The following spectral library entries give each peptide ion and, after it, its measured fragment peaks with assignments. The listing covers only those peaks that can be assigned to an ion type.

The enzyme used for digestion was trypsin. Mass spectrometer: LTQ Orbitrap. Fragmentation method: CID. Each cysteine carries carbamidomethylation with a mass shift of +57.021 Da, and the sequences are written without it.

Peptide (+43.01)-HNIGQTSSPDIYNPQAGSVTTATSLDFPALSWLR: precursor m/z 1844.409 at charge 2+
561.315 <29> [y4+]
576.253 <38> [b5-NH3+]
674.399 <24> [y5+]
677.302 <23> [b6-NH3+]
842.489 <200> [y7+]
851.363 <24> [b8-NH3+]
971.546 <31> [y8-H2O+]
989.557 <999> [y8+]
1063.443 <109> [b10-NH3+]
1080.469 <28> [b10+]
1104.584 <184> [y9+]
1176.527 <101> [b11-NH3+]
1217.668 <72> [y10+]
1304.700 <128> [y11+]
1339.590 <141> [b12-NH3+]
1356.619 <16> [b12+]
1405.747 <132> [y12+]
1453.633 <289> [b13-NH3+]
1470.659 <20> [b13+]
1476.783 <93> [y13+]
1577.831 <80> [y14+]
1640.810 <30> [y31++]
1678.746 <46> [b15-NH3+]
1678.879 <145> [y15+]
1697.345 <12> [y32++]
1749.780 <113> [b16-NH3+]
1754.370 <23> [y33++]
1754.872 <63> [y33++ iso1]
1777.945 <43> [y16+]
1806.804 <18> [b17-NH3+]
1807.802 <22> [b17-NH3+ iso1]
1921.999 <122> [y18+]
1992.914 <47> [b19-NH3+]
1993.029 <62> [y19+]
1994.033 <89> [y19+ iso1]
Estimated confidence: probable